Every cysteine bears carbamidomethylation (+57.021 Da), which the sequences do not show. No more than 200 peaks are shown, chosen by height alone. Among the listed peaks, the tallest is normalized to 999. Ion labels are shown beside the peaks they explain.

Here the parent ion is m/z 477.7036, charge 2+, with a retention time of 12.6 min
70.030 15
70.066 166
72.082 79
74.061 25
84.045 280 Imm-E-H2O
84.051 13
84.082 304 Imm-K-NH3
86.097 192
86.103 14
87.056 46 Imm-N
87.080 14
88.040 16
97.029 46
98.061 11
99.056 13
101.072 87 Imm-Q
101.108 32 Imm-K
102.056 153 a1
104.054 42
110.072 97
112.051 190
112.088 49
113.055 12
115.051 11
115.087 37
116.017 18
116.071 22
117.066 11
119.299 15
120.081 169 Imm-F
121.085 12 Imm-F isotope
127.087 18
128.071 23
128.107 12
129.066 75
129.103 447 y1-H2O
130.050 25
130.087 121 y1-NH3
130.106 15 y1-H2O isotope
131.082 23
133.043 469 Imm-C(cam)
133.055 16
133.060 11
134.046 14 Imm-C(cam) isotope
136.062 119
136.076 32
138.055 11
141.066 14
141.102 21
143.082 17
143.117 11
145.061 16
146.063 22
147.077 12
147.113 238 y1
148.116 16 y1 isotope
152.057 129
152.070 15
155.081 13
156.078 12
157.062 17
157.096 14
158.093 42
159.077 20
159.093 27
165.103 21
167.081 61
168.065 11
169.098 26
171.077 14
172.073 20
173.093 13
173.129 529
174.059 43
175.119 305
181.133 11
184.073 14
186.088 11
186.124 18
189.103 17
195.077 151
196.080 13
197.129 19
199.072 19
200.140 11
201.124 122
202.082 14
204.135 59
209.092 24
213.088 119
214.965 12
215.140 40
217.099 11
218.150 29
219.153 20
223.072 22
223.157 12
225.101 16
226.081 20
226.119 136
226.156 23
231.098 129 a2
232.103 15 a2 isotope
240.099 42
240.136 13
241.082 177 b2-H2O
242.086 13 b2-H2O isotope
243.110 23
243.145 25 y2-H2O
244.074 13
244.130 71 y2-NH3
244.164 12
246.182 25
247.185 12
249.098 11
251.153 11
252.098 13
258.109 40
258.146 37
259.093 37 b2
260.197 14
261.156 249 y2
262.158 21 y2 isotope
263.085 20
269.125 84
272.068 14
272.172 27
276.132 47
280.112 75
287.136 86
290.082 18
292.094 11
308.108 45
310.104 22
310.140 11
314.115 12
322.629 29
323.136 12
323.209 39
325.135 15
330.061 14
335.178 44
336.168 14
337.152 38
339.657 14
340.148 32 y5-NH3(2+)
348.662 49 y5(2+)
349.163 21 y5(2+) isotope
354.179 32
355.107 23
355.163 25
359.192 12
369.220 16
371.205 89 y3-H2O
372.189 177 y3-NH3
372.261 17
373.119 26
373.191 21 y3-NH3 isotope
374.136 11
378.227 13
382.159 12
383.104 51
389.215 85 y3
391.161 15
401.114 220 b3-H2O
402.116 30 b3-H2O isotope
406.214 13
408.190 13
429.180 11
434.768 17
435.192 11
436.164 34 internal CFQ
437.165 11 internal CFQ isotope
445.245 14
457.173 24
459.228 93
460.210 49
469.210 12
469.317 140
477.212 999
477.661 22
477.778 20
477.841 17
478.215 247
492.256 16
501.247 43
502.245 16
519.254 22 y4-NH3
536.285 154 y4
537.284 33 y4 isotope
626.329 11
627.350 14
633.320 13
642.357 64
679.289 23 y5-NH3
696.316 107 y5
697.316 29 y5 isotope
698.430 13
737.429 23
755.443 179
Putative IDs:
1) EECFQNK | high
Modifications: only the fixed ones; Chemical formula: C39H59N11O15S; Calculated mass: 953.3913 Da; Intensity explained: 37%; Backbone bonds with an ion: 5 of 6; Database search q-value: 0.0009; Protein: U3 small nucleolar RNA-associated protein 14 homolog A (UTP14A, Q9BVJ6); Protein positions: 520-526; Organism: Homo sapiens; Precursor neutral mass: 953.393 Da

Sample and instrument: The sample was taken from Homo sapiens. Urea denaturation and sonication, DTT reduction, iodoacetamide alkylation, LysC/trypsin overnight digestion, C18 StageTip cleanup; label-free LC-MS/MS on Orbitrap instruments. The sample: treatment: vehicle (DMSO); time: 7 h; method: label-free. For digestion, trypsin was used. Fragmentation used: HCD.